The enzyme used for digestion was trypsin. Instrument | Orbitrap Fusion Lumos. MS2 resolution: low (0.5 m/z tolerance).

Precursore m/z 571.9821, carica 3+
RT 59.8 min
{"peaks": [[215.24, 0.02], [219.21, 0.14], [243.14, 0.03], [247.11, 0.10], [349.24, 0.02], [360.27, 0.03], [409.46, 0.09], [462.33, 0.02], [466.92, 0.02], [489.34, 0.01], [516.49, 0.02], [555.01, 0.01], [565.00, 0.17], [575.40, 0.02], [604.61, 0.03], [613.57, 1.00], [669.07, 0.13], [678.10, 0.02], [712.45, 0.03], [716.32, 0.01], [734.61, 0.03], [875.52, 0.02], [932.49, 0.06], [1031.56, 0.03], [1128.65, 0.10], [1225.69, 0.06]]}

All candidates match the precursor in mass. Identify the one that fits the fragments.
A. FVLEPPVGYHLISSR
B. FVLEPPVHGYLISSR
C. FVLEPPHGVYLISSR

A
Matched b and y ions stand at 18 for A, 16 for B and 14 for C.

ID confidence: confident
Annotated peaks:
* 219.21 = a(2)
* 247.11 = b(2)
* 349.24 = y(3)
* 360.27 = b(3)
* 409.46 = y(11)^3
* 462.33 = y(4)
* 489.34 = b(4)
* 565.00 = y(10)^2
* 575.40 = y(5)
* 604.61 = y(11)-H2O^2
* 613.57 = y(11)^2
* 669.07 = y(12)-H2O^2
* 712.45 = y(6)
* 734.61 = y(13)^2
* 875.52 = y(7)
* 932.49 = y(8)
* 1031.56 = y(9)
* 1128.65 = y(10)
* 1225.69 = y(11)